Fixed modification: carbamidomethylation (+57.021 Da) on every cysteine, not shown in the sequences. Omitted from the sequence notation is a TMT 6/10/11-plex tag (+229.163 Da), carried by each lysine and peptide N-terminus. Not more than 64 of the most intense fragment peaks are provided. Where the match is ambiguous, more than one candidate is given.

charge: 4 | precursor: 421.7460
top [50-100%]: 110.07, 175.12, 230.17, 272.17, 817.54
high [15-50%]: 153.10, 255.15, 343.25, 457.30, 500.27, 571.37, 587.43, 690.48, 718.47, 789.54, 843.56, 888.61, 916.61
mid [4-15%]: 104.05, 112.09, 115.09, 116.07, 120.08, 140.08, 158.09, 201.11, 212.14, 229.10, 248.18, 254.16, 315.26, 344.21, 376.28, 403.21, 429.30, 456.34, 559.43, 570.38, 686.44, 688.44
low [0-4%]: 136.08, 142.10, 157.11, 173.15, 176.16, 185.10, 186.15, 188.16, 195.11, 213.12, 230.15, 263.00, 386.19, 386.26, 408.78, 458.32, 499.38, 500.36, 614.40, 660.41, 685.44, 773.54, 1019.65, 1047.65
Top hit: KMVVMHPMPR
Est. probability: 99%
PTMs: only the fixed ones | Formula: C69[13C]8H132N18[15N]2O15S3 | Mass error: -0.2 ppm | Intensity explained: 73% | Bonds covered: 9 of 9 | Neutral mass: 1682.955 Da
Interpreted peaks: 175.12 = y1+, 272.17 = y2+, 403.21 = y3+, 500.27 = y4+, 587.43 = b1+, 718.47 = b2+, 817.54 = b3+, 916.61 = b4+, 1047.65 = b5+, 157.11 = y1-H2O+, 158.09 = y1-NH3+, 254.16 = y2-H2O+, 255.15 = y2-NH3+, 386.19 = y3-NH3+, 559.43 = a1+, 690.48 = a2+, 789.54 = a3+, 888.61 = a4+, 1019.65 = a5+, 201.11 = int(PM-CO), 229.10 = int(PM), 104.05 = immonium M, 110.07 = immonium H, 112.09 = immonium R-NH3, 230.17 = intact tag

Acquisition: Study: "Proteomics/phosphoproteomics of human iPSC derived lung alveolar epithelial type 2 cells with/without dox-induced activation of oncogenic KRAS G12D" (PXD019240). The biological source of the sample is Homo sapiens. Sample details: strain: iPSC line with NKX2-1 GFP and SFTPC tdTomato reporters; material: iPSC-derived alveolar epithelial type 2 cells; genotype: doxycycline-inducible KRAS G12D in AAVS1; extract: whole proteome; tmt mix: doxycycline vs vehicle. Proteins were subjected to digestion with trypsin. Note that the instrument was Q Exactive HF-X. Charge deconvolution was applied to those fragments whose charge was readable.